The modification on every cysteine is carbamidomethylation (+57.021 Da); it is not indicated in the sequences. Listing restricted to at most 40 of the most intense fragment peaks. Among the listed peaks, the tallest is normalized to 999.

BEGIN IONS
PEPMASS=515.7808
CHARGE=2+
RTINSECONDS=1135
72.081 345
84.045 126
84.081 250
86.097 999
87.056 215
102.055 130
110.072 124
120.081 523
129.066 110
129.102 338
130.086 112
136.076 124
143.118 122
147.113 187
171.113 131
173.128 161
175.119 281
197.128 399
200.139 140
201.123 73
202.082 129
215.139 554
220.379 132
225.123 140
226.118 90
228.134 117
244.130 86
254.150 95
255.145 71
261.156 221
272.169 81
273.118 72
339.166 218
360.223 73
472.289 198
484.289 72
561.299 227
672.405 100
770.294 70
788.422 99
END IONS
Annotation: 147.113 = y1 +K, 261.156 = y2 +N, 360.223 = y3 +V, 561.299 = y5 +SN, 788.422 = y7 +NL, 129.102 = y1-18, 130.086 = y1-17, 244.130 = y2-17, 225.123 = b2-18, 339.166 = b3-18, 102.055 = a1, 215.139 = a2, 173.128 = int LS-28, 200.139 = int IN-28, 201.123 = int LS, 202.082 = int SN, 228.134 = int IN, 72.081 = immonium V, 84.045 = immonium E-18, 84.081 = immonium K-17, 86.097 = immonium L/I, 87.056 = immonium N
First choice: EINLSNVNK
Conf.: very strong, 99%
Chemical formula: C43H75N13O16 | Calculated mass: 1029.5455 Da | Error: +1.5 ppm | Share of listed intensity explained: 64% | Bonds covered: 5 of 8 | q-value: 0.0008 | From protein: CCR4-NOT transcription complex subunit 1, putative (PF3D7_1103800, Q8IIW4) | Position in protein: 1432-1440 | Measured neutral mass: 1029.547 Da | Order not shown by the fragments: E1-I2, N3-L4, S5-N6

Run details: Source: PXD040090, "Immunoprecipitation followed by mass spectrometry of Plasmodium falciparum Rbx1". The sample analysed here came from Plasmodium falciparum 3D7. Parasite lysates (NP-40) immunoprecipitated with Myc-Trap beads; eluates stacked on SDS-PAGE, in-gel trypsin digestion; LC-MS/MS on Q Exactive HF with HCD fragmentation. Sample details: treatment: Myc-Trap immunoprecipitation; extract: anti-Myc immunoprecipitate eluate. The protease here was trypsin. These are HCD spectra acquired on Q Exactive HF.